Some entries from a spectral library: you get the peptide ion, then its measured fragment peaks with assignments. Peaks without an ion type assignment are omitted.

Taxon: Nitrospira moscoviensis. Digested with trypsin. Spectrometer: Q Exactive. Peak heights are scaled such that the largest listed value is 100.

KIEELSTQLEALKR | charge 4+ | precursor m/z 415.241
  857.517:8.4 <y7>
  840.488:13.3 <y7-NH3>
  729.460:79.3 <y6>
  616.374:67.9 <y5>
  613.353:14.8 <b5>
  598.361:12.5 <y5-H2O>
  523.303:9.5 <y9^2>
  500.270:46.4 <b4>
  487.333:58.3 <y4>
  483.246:9.8 <b4-NH3>
  482.261:10.0 <b4-H2O>
  479.787:8.7 <y8^2>
  472.275:10.1 <a4>
  420.751:44.4 <y7-NH3^2>
  420.255:25.8 <y7-H2O^2>
  372.175:13.8 <internal IEE>
  371.227:11.3 <b3>
  365.234:10.7 <y6^2>
  354.164:10.7 <internal IEE-H2O>
  303.213:23.8 <y2>
  299.685:17.7 <y5-H2O^2>
  244.170:8.2 <y4^2>
  175.118:100.0 <y1>
  158.091:12.3 <y1-NH3>
Reliability: 0.99

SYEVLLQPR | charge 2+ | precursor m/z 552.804
  854.504:25.7 <y7>
  837.482:2.2 <y7-NH3>
  836.489:2.1 <y7-H2O>
  725.463:21.3 <y6>
  626.395:31.8 <y5>
  513.312:21.7 <y4>
  479.212:2.9 <b4>
  400.227:9.7 <y3>
  382.217:1.9 <y3-H2O>
  380.142:16.2 <b3>
  342.200:2.6 <internal EVL>
  293.112:4.1 <internal YE>
  272.170:18.7 <y2>
  265.117:1.6 <internal YE-CO>
  255.144:13.2 <y2-NH3>
  251.101:31.7 <b2>
  242.149:1.7 <internal LQ>
  229.117:4.5 <internal EV>
  227.174:1.7 <internal LL>
  223.106:100.0 <a2>
  213.159:3.7 <internal VL>
  201.122:7.2 <internal EV-CO>
  199.179:2.5 <internal LL-CO>
  185.164:4.9 <internal VL-CO>
  175.118:10.2 <y1>
  158.091:1.6 <y1-NH3>
  136.075:20.3 <Imm-Y>
  112.087:2.6 <Imm-R-NH3>
  102.055:3.7 <Imm-E>
  101.070:4.3 <Imm-Q>
  86.096:31.4 <Imm-L/I>
  84.045:3.9 <Imm-E-H2O>
Reliability: 0.99

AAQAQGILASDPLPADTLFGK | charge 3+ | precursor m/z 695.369
  1058.580:14.2 <y10>
  848.446:100.0 <y8>
  753.416:12.0 <b8>
  751.391:15.4 <y7>
  680.361:16.4 <y6>
  645.324:8.9 <internal PADTLF>
  640.341:20.4 <b7>
  623.315:11.8 <b7-NH3>
  565.331:12.3 <y5>
  527.256:12.5 <b6>
  498.255:16.2 <internal PADTL>
  464.284:9.6 <y4>
  424.727:43.3 <y8^2>
  387.183:6.7 <internal LASD>
  385.171:19.7 <internal PADT>
  351.201:23.7 <y3>
  342.175:15.6 <b4>
  328.160:7.3 <internal QAQ>
  299.170:6.4 <internal QGI>
  284.123:32.4 <internal PAD>
  271.138:26.5 <b3>
  204.133:13.2 <y2>
  186.123:7.8 <y2-H2O>
  147.111:12.9 <y1>
Reliability: 0.99